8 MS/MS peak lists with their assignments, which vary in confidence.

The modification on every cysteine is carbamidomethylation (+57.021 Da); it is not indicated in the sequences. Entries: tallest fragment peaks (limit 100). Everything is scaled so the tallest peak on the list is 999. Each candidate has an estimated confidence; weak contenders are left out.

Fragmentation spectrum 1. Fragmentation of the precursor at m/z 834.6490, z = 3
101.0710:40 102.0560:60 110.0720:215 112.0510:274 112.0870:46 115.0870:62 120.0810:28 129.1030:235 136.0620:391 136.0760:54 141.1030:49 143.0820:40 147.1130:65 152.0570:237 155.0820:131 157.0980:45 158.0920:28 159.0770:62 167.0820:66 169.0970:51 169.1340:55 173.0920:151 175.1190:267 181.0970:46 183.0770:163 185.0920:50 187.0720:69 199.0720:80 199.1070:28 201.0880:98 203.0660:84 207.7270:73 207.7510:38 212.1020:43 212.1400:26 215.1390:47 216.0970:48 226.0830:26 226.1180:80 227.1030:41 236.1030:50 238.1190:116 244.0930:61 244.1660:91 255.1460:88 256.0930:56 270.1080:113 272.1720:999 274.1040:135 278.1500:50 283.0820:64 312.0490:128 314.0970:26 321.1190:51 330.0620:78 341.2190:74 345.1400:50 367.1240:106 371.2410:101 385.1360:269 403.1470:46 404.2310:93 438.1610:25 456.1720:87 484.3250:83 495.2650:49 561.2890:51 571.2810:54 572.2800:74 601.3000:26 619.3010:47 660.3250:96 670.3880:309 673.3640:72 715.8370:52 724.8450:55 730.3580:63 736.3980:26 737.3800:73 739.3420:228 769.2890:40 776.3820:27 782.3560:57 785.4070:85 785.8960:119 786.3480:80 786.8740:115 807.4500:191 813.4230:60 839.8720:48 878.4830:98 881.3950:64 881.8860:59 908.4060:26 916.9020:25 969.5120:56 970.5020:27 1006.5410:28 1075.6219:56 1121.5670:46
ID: EASDAAT[+79.9663]DDET[+79.9663]DDQAHGELVPR
Confidence: highly likely, 90%
Lower-ranked matches: EAS[+79.9663]DAATDDET[+79.9663]DDQAHGELVPR, less likely, 10%
Same sequence; the site is what is uncertain.
Molecular formula: C93H146N28O49P2
Share of listed intensity explained: 50%
Peak annotations (first sequence):
101.0710 → imm(Q)
102.0560 → a1
110.0720 → imm(H)
112.0870 → imm(R-NH3)
115.0870 → int(AA-CO)
143.0820 → int(AA)
158.0920 → y1-NH3
159.0770 → int(AS)
173.0920 → a2
175.1190 → y1
183.0770 → b2-H2O
187.0720 → int(DA)
201.0880 → b2
203.0660 → int(SD)
216.0970 → int(DQ-CO)
244.0930 → int(DQ)
255.1460 → y2-NH3
256.0930 → int(ASD-H2O)
270.1080 → b3-H2O
272.1720 → y2
274.1040 → int(ASD)
345.1400 → int(ASDA)
371.2410 → y3
385.1360 → b4-H2O
403.1470 → b4
404.2310 → y7^2+
456.1720 → b5-H2O
484.3250 → y4
495.2650 → y9-NH3^2+
561.2890 → y10^2+
660.3250 → y12-H3PO4^2+
670.3880 → y6
724.8450 → y13-H3PO4^2+
782.3560 → y14-H3PO4^2+
807.4500 → y7
839.8720 → y15-H3PO4^2+
878.4830 → y8
1006.5410 → y9
1121.5670 → y10

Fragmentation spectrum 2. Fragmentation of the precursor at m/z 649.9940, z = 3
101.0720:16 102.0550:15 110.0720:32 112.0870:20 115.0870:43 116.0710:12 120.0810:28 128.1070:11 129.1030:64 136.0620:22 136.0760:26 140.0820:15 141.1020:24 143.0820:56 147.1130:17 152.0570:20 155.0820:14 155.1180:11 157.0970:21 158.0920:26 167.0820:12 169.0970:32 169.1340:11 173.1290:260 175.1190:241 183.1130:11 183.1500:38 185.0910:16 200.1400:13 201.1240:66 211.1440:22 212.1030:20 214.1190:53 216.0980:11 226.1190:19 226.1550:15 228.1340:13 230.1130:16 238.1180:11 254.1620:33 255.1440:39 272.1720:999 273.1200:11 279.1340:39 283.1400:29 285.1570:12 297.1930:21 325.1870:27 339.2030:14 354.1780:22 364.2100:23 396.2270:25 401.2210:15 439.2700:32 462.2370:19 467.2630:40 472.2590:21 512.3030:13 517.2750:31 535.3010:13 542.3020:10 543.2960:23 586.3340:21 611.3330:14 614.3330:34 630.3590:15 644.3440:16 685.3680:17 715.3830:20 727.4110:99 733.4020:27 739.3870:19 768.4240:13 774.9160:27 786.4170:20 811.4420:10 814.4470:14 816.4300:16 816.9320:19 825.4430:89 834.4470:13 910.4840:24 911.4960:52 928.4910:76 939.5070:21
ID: SLTGNRLS[+79.9663]QPSPIQVDR
Confidence: highly likely, 95%
Lower-ranked matches: SLT[+79.9663]GNRLSQPSPIQVDR, less likely, 5%
Same sequence; the site is what is uncertain.
Molecular formula: C78H135N26O30P
Share of listed intensity explained: 30%
Peak annotations (first sequence):
101.0720 → imm(Q)
112.0870 → imm(R-NH3)
158.0920 → y1-NH3
173.1290 → a2
175.1190 → y1
183.1130 → b2-H2O
201.1240 → b2
273.1200 → y2-NH3
339.2030 → int(PIQ)
364.2100 → y6^2+
517.2750 → y4
611.3330 → b6-H2O
630.3590 → y5
727.4110 → y6
774.9160 → y14-H3PO4^2+
811.4420 → b8-H3PO4
814.4470 → y7
825.4430 → y15-H3PO4^2+
911.4960 → y8
939.5070 → b9-H3PO4

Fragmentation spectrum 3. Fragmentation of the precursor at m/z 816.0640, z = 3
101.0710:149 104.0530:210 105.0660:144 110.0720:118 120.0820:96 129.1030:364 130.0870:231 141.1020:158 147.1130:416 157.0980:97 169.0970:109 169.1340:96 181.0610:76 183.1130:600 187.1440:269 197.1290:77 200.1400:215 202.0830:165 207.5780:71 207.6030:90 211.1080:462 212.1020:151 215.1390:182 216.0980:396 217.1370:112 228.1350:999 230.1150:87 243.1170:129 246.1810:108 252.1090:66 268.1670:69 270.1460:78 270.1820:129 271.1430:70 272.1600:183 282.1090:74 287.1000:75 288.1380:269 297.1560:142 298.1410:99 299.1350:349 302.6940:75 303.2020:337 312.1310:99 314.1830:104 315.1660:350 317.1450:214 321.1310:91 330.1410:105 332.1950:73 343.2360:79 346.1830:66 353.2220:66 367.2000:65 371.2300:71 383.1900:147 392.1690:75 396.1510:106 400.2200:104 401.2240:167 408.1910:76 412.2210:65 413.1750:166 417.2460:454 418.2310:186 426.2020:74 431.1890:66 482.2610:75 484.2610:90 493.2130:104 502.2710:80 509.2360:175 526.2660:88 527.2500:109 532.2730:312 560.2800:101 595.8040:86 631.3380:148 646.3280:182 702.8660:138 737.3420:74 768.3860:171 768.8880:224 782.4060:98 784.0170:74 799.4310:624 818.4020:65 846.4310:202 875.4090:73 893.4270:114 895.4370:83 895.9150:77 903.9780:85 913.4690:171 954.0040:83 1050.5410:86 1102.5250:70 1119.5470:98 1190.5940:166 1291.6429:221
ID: LNSQTIGVMITAS[+79.9663]HNPAVDNGVK
Confidence: almost certain, 98%
Molecular formula: C100H169N30O37PS
Share of listed intensity explained: 73%
Peak annotations:
101.0710 → imm(Q)
104.0530 → imm(M)
110.0720 → imm(H)
129.1030 → y1-H2O
130.0870 → y1-NH3
141.1020 → int(PA-CO)
147.1130 → y1
157.0980 → int(GV)
169.0970 → int(PA)
187.1440 → int(TI-CO)
197.1290 → int(TI-H2O)
200.1400 → a2
202.0830 → int(NS)
211.1080 → b2-NH3
212.1020 → int(NP)
215.1390 → int(TI)
216.0980 → int(SQ)
228.1350 → b2
230.1150 → int(QT)
246.1810 → y2
252.1090 → int(HN)
268.1670 → int(PAV)
270.1820 → int(IGV)
272.1600 → int(TIG)
287.1000 → int(DNG)
288.1380 → int(GVM)
297.1560 → b3-H2O
298.1410 → b3-NH3
299.1350 → int(SQT-H2O)
303.2020 → y3
312.1310 → int(NSQ-H2O)
315.1660 → b3
317.1450 → int(SQT)
330.1410 → int(NSQ)
371.2300 → int(TIGV)
383.1900 → int(PAVD)
400.2200 → y8^2+
401.2240 → int(IGVM)
417.2460 → y4
426.2020 → b4-NH3
431.1890 → int(NSQT)
526.2660 → b5-H2O
527.2500 → b5-NH3
532.2730 → y5
560.2800 → y11-H3PO4^2+
595.8040 → y12-H3PO4^2+
631.3380 → y6
646.3280 → y13-H3PO4^2+
702.8660 → y14-H3PO4^2+
768.3860 → y15-H3PO4^2+
768.8880 → y15-H3PO4^2+ M+1
782.4060 → y8-NH3
799.4310 → y8
846.4310 → y17-H3PO4^2+
913.4690 → y9
1050.5410 → y10
1119.5470 → y11-H3PO4
1190.5940 → y12-H3PO4
1291.6429 → y13-H3PO4

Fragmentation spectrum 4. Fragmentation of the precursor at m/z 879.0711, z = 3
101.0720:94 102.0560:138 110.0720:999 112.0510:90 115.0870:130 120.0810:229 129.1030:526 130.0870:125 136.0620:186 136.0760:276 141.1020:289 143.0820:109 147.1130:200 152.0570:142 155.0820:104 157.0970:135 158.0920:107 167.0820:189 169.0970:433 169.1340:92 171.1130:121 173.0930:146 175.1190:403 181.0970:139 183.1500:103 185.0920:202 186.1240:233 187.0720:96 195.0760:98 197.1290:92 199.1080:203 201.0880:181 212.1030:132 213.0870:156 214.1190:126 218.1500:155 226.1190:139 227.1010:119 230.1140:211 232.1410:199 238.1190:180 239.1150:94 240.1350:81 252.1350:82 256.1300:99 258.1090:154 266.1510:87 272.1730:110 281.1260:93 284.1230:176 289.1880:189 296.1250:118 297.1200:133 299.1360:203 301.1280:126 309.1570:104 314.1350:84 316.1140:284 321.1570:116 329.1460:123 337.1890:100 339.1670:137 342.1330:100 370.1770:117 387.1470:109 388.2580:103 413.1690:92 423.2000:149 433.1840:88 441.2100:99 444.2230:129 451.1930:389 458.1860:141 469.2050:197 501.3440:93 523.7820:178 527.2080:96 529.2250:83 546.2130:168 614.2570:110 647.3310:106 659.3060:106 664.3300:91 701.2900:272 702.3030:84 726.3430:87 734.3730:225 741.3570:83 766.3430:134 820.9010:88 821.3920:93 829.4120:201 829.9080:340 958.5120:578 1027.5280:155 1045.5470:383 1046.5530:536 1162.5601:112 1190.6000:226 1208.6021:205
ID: AEDAAAS[+79.9663]PAPASTPSNAPADFDLVAAK
Confidence: about even, 45%
Lower-ranked matches: AEDAAASPAPAST[+79.9663]PSNAPADFDLVAAK, less likely, 25%; AEDAAASPAPASTPS[+79.9663]NAPADFDLVAAK, less likely, 10%; AEDAAASPAPAS[+79.9663]TPSNAPADFDLVAAK, less likely, 10%
Same sequence; the site is what is uncertain.
Peak annotations (first sequence):
102.0560 → imm(E)
120.0810 → imm(F)
129.1030 → y1-H2O
130.0870 → y1-NH3
147.1130 → y1
173.0930 → a2
201.0880 → b2
218.1500 → y2
289.1880 → y3
316.1140 → b3
387.1470 → b4
388.2580 → y4
458.1860 → b5
501.3440 → y5
523.7820 → y10^2+
529.2250 → b6
766.3430 → b9-H3PO4
829.4120 → y17-NH3^2+
829.9080 → y17-NH3^2+ M+1
1046.5530 → y10

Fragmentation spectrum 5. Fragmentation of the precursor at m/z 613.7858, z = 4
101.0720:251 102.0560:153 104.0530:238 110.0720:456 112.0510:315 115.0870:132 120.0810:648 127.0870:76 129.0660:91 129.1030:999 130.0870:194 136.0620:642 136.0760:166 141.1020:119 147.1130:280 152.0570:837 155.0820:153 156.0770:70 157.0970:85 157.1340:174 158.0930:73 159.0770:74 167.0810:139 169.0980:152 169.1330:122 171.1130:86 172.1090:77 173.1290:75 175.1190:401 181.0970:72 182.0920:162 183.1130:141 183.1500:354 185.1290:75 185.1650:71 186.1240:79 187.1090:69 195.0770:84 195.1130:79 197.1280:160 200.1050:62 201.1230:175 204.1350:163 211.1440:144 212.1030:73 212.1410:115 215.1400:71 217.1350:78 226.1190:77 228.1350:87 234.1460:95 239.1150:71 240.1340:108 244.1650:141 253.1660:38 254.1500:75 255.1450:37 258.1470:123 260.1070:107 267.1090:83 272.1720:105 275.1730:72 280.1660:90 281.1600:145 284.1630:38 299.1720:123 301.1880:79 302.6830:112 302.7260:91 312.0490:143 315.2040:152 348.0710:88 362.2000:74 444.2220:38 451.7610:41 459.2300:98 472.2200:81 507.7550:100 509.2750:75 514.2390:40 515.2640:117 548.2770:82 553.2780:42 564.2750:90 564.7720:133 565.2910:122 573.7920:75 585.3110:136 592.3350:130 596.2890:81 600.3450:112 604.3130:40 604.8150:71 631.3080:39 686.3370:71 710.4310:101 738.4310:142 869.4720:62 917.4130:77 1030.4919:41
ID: QAVPIKEEDT[+79.9663]DEDRVDAVSAGK
Confidence: highly likely, 90%
Molecular formula: C98H163N28O43P
Share of listed intensity explained: 23%
Peak annotations:
101.0720 → a1
102.0560 → imm(E)
129.1030 → y1-H2O
130.0870 → y1-NH3
147.1130 → y1
172.1090 → a2
182.0920 → b2-H2O
186.1240 → y2-H2O
187.1090 → y2-NH3
200.1050 → b2
204.1350 → y2
258.1470 → y3-NH3
275.1730 → y3
281.1600 → b3-H2O
299.1720 → b3
362.2000 → y4
451.7610 → y9^2+
509.2750 → y10^2+
573.7920 → y11^2+
631.3080 → y12^2+

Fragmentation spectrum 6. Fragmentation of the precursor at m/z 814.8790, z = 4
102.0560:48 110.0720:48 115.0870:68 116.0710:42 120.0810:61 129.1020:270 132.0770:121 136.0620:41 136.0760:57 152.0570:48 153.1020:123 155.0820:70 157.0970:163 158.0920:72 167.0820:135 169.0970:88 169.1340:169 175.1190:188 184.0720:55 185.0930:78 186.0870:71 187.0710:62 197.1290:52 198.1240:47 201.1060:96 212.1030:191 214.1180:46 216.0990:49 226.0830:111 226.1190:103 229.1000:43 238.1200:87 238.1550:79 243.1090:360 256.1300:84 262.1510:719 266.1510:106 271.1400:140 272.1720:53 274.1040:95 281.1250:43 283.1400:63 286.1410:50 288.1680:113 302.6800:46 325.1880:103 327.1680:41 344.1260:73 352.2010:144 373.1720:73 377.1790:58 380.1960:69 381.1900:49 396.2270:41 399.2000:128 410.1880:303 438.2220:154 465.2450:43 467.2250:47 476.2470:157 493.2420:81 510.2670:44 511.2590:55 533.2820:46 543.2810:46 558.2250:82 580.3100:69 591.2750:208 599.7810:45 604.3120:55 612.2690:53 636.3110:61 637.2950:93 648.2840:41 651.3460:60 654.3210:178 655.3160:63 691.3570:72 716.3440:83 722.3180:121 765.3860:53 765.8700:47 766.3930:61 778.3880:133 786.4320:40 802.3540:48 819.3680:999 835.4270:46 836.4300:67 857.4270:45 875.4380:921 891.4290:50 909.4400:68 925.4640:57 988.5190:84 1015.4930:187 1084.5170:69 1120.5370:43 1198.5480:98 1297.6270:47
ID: GVNQPSAPSAPNLANASGEVVNS[+79.9663]PVPMDVDSR
Confidence: almost certain, 99%
Molecular formula: C132H215N40O52PS
Share of listed intensity explained: 64%
Peak annotations:
102.0560 → imm(E)
129.1020 → a2
157.0970 → b2
158.0920 → y1-NH3
167.0820 → int(PS-H2O)
169.0970 → int(AP)
169.1340 → int(PV-CO)
175.1190 → y1
185.0930 → int(PS)
186.0870 → int(AN)
187.0710 → int(GE)
197.1290 → int(PV)
198.1240 → int(QP-CO)
201.1060 → int(PM-CO)
212.1030 → int(PN)
214.1180 → int(VN)
216.0990 → int(ASG)
226.1190 → int(QP)
229.1000 → int(PM)
238.1200 → int(PSA-H2O)
243.1090 → int(NQ)
256.1300 → int(PSA)
262.1510 → y2
271.1400 → b3
274.1040 → int(SGE)
283.1400 → int(APN)
286.1410 → int(GEV)
325.1880 → int(PNL)
327.1680 → int(APSA)
344.1260 → int(PMD)
373.1720 → int(SGEV)
377.1790 → y3
381.1900 → b4-H2O
396.2270 → int(APNL)
399.2000 → b4
410.1880 → y7^2+
467.2250 → int(PSAPN)
476.2470 → y4
510.2670 → int(PNLAN)
558.2250 → int(PMDVD)
580.3100 → int(PSAPNL)
591.2750 → y5
599.7810 → y11-H3PO4^2+
636.3110 → b7-H2O
637.2950 → b7-NH3
654.3210 → b7
722.3180 → y6
819.3680 → y7
891.4290 → b10-H2O
909.4400 → b10
1015.4930 → y9
1084.5170 → y10-H3PO4
1120.5370 → b12
1198.5480 → y11-H3PO4
1297.6270 → y12-H3PO4

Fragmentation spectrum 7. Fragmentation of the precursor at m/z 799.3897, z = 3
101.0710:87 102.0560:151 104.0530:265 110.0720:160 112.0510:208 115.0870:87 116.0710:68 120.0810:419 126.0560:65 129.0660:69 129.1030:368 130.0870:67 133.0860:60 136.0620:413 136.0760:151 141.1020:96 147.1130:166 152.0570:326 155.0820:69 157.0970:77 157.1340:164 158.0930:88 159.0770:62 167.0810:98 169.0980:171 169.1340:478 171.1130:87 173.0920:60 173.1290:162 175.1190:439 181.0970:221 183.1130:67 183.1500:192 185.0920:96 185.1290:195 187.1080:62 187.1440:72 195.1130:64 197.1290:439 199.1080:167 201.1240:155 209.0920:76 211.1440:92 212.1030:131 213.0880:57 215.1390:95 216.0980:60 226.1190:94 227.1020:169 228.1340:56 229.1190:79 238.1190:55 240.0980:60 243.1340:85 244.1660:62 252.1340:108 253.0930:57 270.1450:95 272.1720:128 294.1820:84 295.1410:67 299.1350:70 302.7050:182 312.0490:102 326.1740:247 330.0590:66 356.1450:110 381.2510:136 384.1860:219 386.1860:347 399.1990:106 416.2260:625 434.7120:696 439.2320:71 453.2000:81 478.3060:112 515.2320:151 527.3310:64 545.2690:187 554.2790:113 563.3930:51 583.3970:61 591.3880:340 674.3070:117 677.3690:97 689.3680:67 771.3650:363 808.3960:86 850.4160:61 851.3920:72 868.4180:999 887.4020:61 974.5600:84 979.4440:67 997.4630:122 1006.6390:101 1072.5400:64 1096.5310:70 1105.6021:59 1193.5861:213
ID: AILT[+79.9663]PIPTANMPVEPPEEPGSR
Confidence: almost certain, 98%
Molecular formula: C102H167N26O36PS
Share of listed intensity explained: 46%
Peak annotations:
102.0560 → imm(E)
104.0530 → imm(M)
157.1340 → a2
158.0930 → y1-NH3
175.1190 → y1
185.1290 → b2
252.1340 → int(PTA-H2O)
270.1450 → int(PTA)
326.1740 → int(PVE)
356.1450 → int(PEE)
381.2510 → b4-H3PO4
384.1860 → int(PTAN)
386.1860 → y7^2+
399.1990 → y4-NH3
416.2260 → y4
434.7120 → y8^2+
453.2000 → int(EPPE)
478.3060 → b5-H3PO4
515.2320 → int(PTANM)
545.2690 → y5
591.3880 → b6-H3PO4
674.3070 → y6
689.3680 → b6
771.3650 → y7
851.3920 → y8-NH3
868.4180 → y8
974.5600 → b10-H3PO4
979.4440 → y9-H2O
997.4630 → y9
1072.5400 → b10
1096.5310 → y10
1105.6021 → b11-H3PO4
1193.5861 → y11

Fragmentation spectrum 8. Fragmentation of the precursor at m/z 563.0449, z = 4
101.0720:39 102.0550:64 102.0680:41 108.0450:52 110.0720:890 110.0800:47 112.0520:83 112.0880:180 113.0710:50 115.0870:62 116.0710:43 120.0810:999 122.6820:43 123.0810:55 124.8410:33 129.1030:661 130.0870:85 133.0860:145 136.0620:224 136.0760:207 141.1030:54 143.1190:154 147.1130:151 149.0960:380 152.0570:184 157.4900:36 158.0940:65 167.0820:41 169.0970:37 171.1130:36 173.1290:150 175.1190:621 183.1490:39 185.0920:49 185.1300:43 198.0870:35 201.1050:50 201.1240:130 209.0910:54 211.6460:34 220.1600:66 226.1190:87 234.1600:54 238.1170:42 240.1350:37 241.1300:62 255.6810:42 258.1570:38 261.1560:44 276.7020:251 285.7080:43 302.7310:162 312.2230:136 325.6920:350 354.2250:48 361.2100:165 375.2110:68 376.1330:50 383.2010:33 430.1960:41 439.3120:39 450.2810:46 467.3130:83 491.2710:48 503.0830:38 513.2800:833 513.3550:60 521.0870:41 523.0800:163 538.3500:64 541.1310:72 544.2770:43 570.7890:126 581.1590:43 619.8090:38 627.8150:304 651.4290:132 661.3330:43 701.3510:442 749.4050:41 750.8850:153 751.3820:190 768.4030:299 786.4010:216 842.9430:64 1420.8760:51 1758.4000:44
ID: KRS[+79.9663]LIAVFNDTRPYGYLR
Confidence: almost certain, 99%
Molecular formula: C99H158N29O29P
Share of listed intensity explained: 45%
Peak annotations:
112.0880 → imm(R-NH3)
120.0810 → imm(F)
136.0760 → imm(Y)
143.1190 → int(AV-CO)
158.0940 → y1-NH3
171.1130 → int(AV)
175.1190 → y1
185.1300 → int(IA)
234.1600 → b4-H3PO4^2+
258.1570 → int(TR)
354.2250 → b3-H3PO4
375.2110 → b6^2+
467.3130 → b4-H3PO4
513.2800 → y8^2+
570.7890 → y9^2+
627.8150 → y10^2+
651.4290 → b6-H3PO4
701.3510 → y11^2+
749.4050 → b6
750.8850 → y12^2+
751.3820 → y6-NH3
768.4030 → y6
786.4010 → y13^2+
842.9430 → y14^2+

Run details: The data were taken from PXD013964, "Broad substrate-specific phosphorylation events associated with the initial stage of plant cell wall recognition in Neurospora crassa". The sample was prepared from Neurospora crassa. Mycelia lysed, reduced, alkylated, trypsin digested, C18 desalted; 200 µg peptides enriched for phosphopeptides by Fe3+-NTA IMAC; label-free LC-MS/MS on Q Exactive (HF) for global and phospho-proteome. Proteolysis: trypsin.